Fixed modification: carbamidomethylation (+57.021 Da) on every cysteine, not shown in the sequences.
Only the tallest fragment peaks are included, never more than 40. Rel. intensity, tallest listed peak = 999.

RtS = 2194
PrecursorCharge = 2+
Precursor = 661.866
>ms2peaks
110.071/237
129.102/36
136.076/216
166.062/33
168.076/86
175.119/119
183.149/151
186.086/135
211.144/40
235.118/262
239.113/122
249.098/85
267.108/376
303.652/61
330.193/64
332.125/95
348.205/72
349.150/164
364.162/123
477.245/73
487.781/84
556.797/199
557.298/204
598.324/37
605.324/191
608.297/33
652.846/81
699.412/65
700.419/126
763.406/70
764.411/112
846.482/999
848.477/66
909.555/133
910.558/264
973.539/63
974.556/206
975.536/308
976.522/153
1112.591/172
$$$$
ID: IPHEPFNTLVR
Confidence: 99%
Mods: none
Monoisotopic mass: 1321.7143 Da
Backbone bonds with an ion: 5 of 10
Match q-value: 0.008
Assigned peaks:
110.07	imm. H
175.12	y1
183.15	a2
211.14	b2
235.12	internal PH
239.11	internal HE-28
249.10	internal HE-18
267.11	internal HE
330.19	b3-18
348.21	b3
364.16	internal PHE
477.25	b4
556.80	y9^2+
557.30	y9^2+ isotope
605.32	y10^2+
846.48	y7
975.54	y8
1112.59	y9

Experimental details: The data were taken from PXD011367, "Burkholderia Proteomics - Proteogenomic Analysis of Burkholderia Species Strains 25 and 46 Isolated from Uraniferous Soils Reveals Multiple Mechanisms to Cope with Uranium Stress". The biological material was derived from Burkholderia sp. H5.7(2011). Sample details: strain: SRS-46; genome: SAMN08567954; material: cells; treatment: untreated (no uranium); dose: 0 µM uranium; time: 1 day; medium: 4 M medium with 0.04% yeast extract. The digestion used trypsin. For these measurements the instrument was Q Exactive.